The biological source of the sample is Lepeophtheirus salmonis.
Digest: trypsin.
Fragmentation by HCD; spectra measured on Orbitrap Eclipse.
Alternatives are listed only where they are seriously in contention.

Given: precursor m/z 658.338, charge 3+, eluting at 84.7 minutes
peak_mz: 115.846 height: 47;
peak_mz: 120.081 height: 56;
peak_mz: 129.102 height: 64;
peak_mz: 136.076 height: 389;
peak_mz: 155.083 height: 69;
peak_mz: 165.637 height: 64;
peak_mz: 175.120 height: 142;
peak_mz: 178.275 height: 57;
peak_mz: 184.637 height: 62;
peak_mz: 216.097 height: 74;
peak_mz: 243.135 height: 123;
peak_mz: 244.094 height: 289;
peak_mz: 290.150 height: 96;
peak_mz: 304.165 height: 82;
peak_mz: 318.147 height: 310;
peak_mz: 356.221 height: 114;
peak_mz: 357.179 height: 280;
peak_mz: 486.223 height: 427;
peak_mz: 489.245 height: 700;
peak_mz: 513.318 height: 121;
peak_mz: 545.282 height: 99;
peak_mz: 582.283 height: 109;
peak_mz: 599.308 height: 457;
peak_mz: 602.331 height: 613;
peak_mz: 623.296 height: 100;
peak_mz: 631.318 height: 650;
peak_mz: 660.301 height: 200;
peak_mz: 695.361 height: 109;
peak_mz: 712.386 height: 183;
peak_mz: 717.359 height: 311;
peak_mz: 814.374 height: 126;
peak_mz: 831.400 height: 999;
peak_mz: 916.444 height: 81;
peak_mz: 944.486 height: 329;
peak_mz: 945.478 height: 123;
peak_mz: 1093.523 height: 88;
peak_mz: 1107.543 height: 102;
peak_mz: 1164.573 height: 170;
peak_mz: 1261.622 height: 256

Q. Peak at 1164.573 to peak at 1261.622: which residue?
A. The step is 97.049; proline (P) has residue mass 97.053 and matches it.

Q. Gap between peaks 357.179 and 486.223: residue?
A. The match is glutamate (E): gap 129.044, residue mass 129.043.

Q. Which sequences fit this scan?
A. NELELIPGYLNDIGQER
Assignment confidence: 99%
Other possibilities: n/a

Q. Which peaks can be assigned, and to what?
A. [(175.120, "y1"), (304.165, "y2"), (489.245, "y4"), (602.331, "y5"), (717.359, "y6"), (831.400, "y7"), (944.486, "y8"), (1107.543, "y9"), (1164.573, "y10"), (1261.622, "y11"), (631.318, "y11++"), (244.094, "b2"), (357.179, "b3"), (486.223, "b4"), (599.308, "b5"), (712.386, "b6"), (814.374, "y7-NH3"), (582.283, "b5-NH3"), (695.361, "b6-NH3"), (216.097, "a2"), (155.083, "int. PG"), (243.135, "int. EL"), (318.147, "int. PGY"), (356.221, "int. LEL"), (660.301, "int. PGYLND"), (136.076, "immonium Y")]

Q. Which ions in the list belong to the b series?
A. b2, b3, b4, b5 and b6.